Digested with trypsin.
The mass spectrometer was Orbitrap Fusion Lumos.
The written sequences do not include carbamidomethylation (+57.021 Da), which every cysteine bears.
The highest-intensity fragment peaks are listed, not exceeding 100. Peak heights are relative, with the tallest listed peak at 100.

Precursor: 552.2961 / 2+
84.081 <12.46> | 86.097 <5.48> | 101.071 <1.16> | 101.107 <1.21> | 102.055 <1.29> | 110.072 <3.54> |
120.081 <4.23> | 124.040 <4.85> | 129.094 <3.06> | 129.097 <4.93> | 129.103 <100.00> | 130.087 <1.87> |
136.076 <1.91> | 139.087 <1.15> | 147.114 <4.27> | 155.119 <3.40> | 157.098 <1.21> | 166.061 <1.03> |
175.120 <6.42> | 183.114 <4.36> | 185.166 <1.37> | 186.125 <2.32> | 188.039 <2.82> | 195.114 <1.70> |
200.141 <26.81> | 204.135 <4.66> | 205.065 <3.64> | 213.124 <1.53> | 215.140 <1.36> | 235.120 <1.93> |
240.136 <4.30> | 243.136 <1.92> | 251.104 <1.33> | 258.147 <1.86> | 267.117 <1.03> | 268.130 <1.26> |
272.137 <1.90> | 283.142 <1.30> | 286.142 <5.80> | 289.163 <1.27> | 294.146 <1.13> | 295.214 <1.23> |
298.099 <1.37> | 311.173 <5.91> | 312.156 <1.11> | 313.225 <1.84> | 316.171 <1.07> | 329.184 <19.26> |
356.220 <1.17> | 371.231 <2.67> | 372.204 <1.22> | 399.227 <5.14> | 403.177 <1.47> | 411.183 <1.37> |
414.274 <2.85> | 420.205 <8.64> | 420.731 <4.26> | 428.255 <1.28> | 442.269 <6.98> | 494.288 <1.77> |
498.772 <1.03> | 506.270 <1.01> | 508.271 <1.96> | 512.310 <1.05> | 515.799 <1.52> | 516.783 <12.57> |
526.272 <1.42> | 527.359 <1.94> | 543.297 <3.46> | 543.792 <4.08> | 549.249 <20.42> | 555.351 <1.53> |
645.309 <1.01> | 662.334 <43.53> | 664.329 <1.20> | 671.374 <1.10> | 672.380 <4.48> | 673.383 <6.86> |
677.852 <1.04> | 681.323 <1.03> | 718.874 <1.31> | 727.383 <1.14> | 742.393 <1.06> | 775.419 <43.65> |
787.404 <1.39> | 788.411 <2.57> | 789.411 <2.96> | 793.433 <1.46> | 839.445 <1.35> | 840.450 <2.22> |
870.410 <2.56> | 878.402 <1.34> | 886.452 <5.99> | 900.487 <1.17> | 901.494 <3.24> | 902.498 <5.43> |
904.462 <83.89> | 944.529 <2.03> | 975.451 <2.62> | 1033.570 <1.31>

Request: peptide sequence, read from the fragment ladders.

With a charge of 2+, the precursor at m/z 552.2961 amounts to 1102.578 Da as a neutral molecule.

The y ions, taken from the C-terminus, build up from water plus a proton (19.018):
y1 175.120: +156.102 = R
y2 289.163: +114.043 = N
y3 420.205: +131.042 = M
y4 549.249: +129.044 = E
y5 662.334: +113.085 = L/I
y6 775.419: +113.085 = L/I
y7 904.462: +129.043 = E
Last y -> MH+ (whole peptide): 199.12 = possibly A + K

Starting from a proton (1.007), the b series reads from the N-terminus:
b2 200.141: +199.134 = possibly A + K
b3 329.184: +129.043 = E
b4 442.269: +113.085 = L/I
b5 555.351: +113.082 = L/I

What the steps support is (199.134 Da)ELLEMNR; they leave the rest open. Mass does not tell L from I, so L stands for either.

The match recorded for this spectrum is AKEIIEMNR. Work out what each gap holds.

199.134: AK, 199.132 by calculation
Whole peptide: calculated 1102.580 Da, measured 1102.578.

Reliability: 0.99
Peak assignments: 175.120 (y1) | 289.163 (y2) | 420.205 (y3) | 549.249 (y4) | 662.334 (y5) | 775.419 (y6) | 904.462 (y7) | 516.783 (y8++) | 200.141 (b2) | 329.184 (b3) | 442.269 (b4) | 555.351 (b5) | 272.137 (y2-NH3) | 403.177 (y3-NH3) | 645.309 (y5-NH3) | 886.452 (y7-H2O) | 508.271 (y8-NH3++) | 183.114 (b2-NH3) | 311.173 (b3-H2O) | 312.156 (b3-NH3) | 213.124 (b4-NH3++) | 414.274 (a4) | 527.359 (a5) | 543.297 (parent-H2O++) | 543.792 (parent-NH3++) | 215.140 (internal-EI-CO) | 240.136 (internal-KE-H2O) | 243.136 (internal-EI) | 258.147 (internal-KE) | 356.220 (internal-EII) | 371.231 (internal-KEI) | 84.081 (immonium K-NH3) | 86.097 (immonium L/I) | 101.107 (immonium K) | 102.055 (immonium E)